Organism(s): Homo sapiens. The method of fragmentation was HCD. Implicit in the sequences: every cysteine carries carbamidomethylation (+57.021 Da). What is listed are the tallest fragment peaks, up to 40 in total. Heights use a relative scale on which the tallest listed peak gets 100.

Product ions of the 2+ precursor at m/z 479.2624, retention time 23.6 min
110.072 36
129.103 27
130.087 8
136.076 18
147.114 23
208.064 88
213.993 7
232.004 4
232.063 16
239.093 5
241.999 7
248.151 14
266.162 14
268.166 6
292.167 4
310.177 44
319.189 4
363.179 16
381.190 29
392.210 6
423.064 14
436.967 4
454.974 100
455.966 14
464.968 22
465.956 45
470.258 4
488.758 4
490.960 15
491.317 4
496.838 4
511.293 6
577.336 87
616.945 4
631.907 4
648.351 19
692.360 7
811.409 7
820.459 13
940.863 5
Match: HKDPGIYK
Probability: 99%
Chemical formula: C44H68N12O12; Calculated monoisotopic mass: 956.5080 Da; Precursor mass error: +2.4 ppm; Intensity explained: 50%; Bonds covered: 5 of 7; From protein: Methionine-R-sulfoxide reductase B3 (MSRB3, Q8IXL7); Position in protein: 78-85; Organism: Homo sapiens; Stretches of unproven order: P4-I6
Fragment annotation:
110.072 36 H immonium
129.103 27 y1-H2O
130.087 8 y1-NH3
136.076 18 Y immonium
147.114 23 y1
208.064 88 ?
213.993 7 ?
232.004 4 ?
232.063 16 ?
239.093 5 ?
241.999 7 ?
248.151 14 b2-H2O
266.162 14 b2
268.166 6 internal PGI
292.167 4 y2-H2O
310.177 44 y2
319.189 4 ?
363.179 16 b3-H2O
381.190 29 b3
392.210 6 ?
423.064 14 ?
436.967 4 ?
454.974 100 ?
455.966 14 ?
464.968 22 ?
465.956 45 ?
470.258 4 prec-H2O++
488.758 4 ?
490.960 15 ?
491.317 4 ?
496.838 4 ?
511.293 6 ?
577.336 87 y5
616.945 4 ?
631.907 4 ?
648.351 19 b6
692.360 7 y6
811.409 7 b7
820.459 13 y7
940.863 5 ?